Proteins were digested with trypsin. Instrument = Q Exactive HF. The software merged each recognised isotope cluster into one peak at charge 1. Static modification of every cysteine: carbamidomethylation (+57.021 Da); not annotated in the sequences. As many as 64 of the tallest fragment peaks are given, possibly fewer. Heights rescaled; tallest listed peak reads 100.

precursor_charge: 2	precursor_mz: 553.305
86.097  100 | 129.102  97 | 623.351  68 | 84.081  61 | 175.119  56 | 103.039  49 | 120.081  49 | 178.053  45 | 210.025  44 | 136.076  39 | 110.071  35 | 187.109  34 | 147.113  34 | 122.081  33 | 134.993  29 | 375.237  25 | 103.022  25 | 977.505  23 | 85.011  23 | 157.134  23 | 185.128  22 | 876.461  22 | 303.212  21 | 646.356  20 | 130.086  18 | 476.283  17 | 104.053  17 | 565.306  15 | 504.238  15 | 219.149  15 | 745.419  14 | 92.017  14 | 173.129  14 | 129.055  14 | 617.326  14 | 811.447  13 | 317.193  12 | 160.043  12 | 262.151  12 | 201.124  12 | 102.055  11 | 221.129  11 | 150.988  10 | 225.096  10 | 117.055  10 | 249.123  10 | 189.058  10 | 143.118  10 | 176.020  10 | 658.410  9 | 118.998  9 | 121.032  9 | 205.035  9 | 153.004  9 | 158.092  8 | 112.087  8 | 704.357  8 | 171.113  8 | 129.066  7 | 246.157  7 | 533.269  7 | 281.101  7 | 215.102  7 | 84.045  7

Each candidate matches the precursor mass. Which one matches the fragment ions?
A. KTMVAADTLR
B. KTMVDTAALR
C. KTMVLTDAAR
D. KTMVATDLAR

Answer: C
Counting the matched b and y ions gives 5 for A, 5 for B, 8 for C and 6 for D.

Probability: 0.99
Ion assignments: Imm-L/I at 86.097 | Imm-K-NH3 at 84.081 | y1 at 175.119 | y9 at 977.505 | y8 at 876.461 | y6 at 646.356 | Imm-M at 104.053 | y7 at 745.419 | y3 at 317.193 | y1-NH3 at 158.092 | Imm-R-NH3 at 112.087 | y2 at 246.157 | y5 at 533.269